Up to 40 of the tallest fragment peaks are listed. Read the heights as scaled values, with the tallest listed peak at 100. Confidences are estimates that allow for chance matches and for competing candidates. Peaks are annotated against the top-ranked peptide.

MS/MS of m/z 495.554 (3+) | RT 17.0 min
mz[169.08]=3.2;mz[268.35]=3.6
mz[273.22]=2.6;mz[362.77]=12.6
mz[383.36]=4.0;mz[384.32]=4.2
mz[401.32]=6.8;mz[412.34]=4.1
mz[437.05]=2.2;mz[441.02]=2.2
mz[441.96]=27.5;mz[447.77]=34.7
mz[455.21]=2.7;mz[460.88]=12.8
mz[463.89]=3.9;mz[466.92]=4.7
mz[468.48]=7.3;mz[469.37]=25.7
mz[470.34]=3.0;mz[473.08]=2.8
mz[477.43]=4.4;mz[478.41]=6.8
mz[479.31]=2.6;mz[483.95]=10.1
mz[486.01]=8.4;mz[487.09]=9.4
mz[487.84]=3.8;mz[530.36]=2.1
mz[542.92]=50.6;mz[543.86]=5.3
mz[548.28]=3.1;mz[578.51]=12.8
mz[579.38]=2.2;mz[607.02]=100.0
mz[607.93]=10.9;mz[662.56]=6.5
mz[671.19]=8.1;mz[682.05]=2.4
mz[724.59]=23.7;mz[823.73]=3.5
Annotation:
* 273.22 = b3
* 401.32 = b5
* 447.77 = y12³⁺
* 469.37 = y8²⁺
* 542.92 = y9²⁺
* 548.28 = b6
* 578.51 = y10²⁺
* 607.02 = y11²⁺
* 671.19 = y12²⁺
Sequence: SGQGAFGNM[+15.9949]C[+57.0215]R[+14.0157]GGR [highly likely]; alternatively SGQGAFGNM[+15.9949]C[+57.0215]RGGR[+14.0157] [less likely]
Theoretical neutral mass: 1483.6409 Da
Matched intensity: 55%
Cleavages seen: 5 of 13
Source protein: Large ribosomal subunit protein uL4 (RPL4, P36578)
Residues whose order the peaks leave open: S1-G2, G7-R14

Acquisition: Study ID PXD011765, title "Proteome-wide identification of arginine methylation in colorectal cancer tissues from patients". Material from Homo sapiens was analysed. Conditions of this sample: material: colon tumour tissue, pooled from 10 patients; clinical group: colorectal cancer stage II and III. Peptides were produced with trypsin as the protease. Spectra from LTQ Orbitrap Velos, fragmentation method CID. MS2 resolution: low (0.5 m/z tolerance).